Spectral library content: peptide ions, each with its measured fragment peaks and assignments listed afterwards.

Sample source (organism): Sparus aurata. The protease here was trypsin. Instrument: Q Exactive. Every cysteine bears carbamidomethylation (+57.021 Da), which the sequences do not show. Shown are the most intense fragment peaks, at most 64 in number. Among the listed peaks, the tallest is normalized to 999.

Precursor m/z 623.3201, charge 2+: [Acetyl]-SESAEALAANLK
"86.10","103" "immonium L/I";
"87.06","55" "immonium N";
"92.65","80";
"102.06","480" "a1+";
"112.04","151";
"129.10","51" "y1-H2O+";
"130.05","251" "b1+";
"130.09","62" "y1-NH3+";
"131.08","82" "internal SA-CO";
"147.11","147" "y1+";
"159.08","95" "internal SA";
"171.08","54";
"181.06","64";
"185.13","62" "internal AL";
"186.09","98" "internal AN";
"189.09","38";
"199.07","373";
"200.14","67";
"201.09","138" "internal AE";
"224.10","64";
"241.08","405" "b2-H2O+";
"242.19","46" "y2-H2O+";
"256.17","61" "internal ALA";
"257.12","150" "internal AAN";
"259.09","169" "b2+";
"260.20","174" "y2+";
"270.11","61" "internal ESA-H2O";
"272.12","83" "internal AEA";
"288.12","99" "internal ESA";
"296.16","58";
"310.10","155";
"318.13","54" "a3+";
"328.09","49";
"328.11","999" "b3-H2O+";
"341.15","44";
"342.21","80";
"343.16","38";
"346.12","225" "b3+";
"357.21","146" "y3-NH3+";
"359.16","57" "internal SAEA";
"367.20","105";
"370.21","82" "internal LAAN";
"374.24","326" "y3+";
"381.14","68";
"399.15","532" "b4-H2O+";
"399.17","46";
"417.16","200" "b4+";
"428.25","51" "y4-NH3+";
"441.24","50";
"445.28","357" "y4+";
"483.29","57";
"499.29","74" "y5-NH3+";
"516.31","506" "y5+";
"528.19","58" "b5-H2O+";
"546.20","246" "b5+";
"617.24","117" "b6+";
"629.40","446" "y6+";
"700.43","439" "y7+";
"738.27","38";
"785.79","39";
"811.47","45" "y8-H2O+";
"829.48","406" "y8+";
"900.52","182" "y9+";
"987.55","128" "y10+"
Posterior probability: 0.99

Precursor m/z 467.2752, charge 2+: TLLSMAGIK
"70.07","54";
"72.08","54";
"74.06","71" "a1+";
"84.04","32";
"84.08","31" "immonium K-NH3";
"86.10","452" "immonium L/I";
"87.06","11";
"101.07","88";
"102.05","21";
"104.05","29" "immonium M";
"110.07","26";
"120.08","41";
"129.10","49" "y1-H2O+";
"130.09","27" "y1-NH3+";
"136.08","25";
"142.12","22";
"143.12","50" "internal GI-CO";
"147.11","65" "y1+";
"157.13","14";
"169.13","23";
"171.11","10" "internal GI";
"173.13","11" "internal LS-CO";
"175.12","21";
"183.15","11";
"186.09","13";
"187.14","999" "a2+";
"197.13","25" "b2-H2O+";
"199.18","29" "internal LL-CO";
"201.12","21" "internal LS";
"207.11","25";
"215.14","257" "b2+";
"227.17","10" "internal LL";
"235.11","11";
"260.11","13" "internal MAG";
"260.20","27" "y2+";
"288.20","11";
"292.13","16";
"314.15","13";
"317.22","65" "y3+";
"329.13","16";
"345.19","11";
"347.14","42" "internal SMAG";
"388.25","60" "y4+";
"432.23","30";
"442.21","30";
"460.22","36";
"519.29","39" "y5+";
"529.31","24";
"545.31","13";
"555.29","12";
"606.33","149" "y6+";
"701.40","12" "y7-H2O+";
"719.41","263" "y7+";
"832.49","10" "y8+"
Posterior probability: 0.99

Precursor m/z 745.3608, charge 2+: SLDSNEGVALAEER
"110.50","316";
"144.33","345";
"159.39","195";
"163.81","231";
"166.39","196";
"173.13","973" "a2+";
"175.12","328" "y1+";
"177.04","192";
"186.29","226";
"195.86","199";
"201.12","401" "b2+";
"205.76","210";
"225.12","193";
"230.21","195";
"249.89","204";
"272.17","495";
"282.87","272";
"285.85","205";
"384.56","230";
"433.03","215";
"433.21","213" "y3+";
"434.18","207";
"439.15","190";
"472.59","231";
"504.24","246" "y4+";
"546.78","206";
"617.33","231" "y5+";
"661.57","223";
"688.36","613" "y6+";
"787.43","379" "y7+";
"844.45","999" "y8+";
"1062.86","277";
"1289.59","324" "y12+";
"1312.86","264";
"1502.91","260"
Posterior probability: 0.99